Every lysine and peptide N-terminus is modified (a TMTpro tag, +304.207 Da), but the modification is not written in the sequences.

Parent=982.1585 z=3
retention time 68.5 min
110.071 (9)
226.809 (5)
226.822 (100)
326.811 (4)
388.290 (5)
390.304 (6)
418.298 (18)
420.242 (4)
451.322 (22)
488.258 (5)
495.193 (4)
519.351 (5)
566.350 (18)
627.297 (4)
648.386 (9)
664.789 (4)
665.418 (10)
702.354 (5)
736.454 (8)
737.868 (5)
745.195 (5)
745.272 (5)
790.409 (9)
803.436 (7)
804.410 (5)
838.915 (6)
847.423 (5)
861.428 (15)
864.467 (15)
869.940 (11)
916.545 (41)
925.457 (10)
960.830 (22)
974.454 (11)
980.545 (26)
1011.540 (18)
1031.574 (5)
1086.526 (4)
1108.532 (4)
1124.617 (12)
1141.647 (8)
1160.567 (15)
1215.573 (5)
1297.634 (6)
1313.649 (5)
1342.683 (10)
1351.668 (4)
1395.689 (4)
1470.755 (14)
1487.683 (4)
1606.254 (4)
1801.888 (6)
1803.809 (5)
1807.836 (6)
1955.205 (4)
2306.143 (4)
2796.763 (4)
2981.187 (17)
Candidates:
#1 ITESEFLW(+31.99)QHNQDPM(+15.99)AVDK | moderate
#2 ITESEFLW(+31.99)QHNQDP(+15.99)MAVDK | very low
Explained peaks (first sequence):
ion	m/z
y6-CH4SO	916.55
y6	980.55
prec-CH4SO^3	960.83
y1	451.32
y2	566.35
b1	418.30
b6	1011.54
b5	864.47
b11^2	861.43
b9	1470.76
b7	1124.62
b13-NH3^2	974.45
b8	1342.68
y3	665.42
b12^2	925.46
immonium H	110.07
b3	648.39
y4	736.45
a1	390.30
y7-CH4SO	1031.57
y12-NH3	1803.81
y10^2	737.87
b10^2	804.41
b2	519.35

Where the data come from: The proteins underwent trypsin digestion. The mass spectrometer used for acquisition was Orbitrap Fusion Lumos.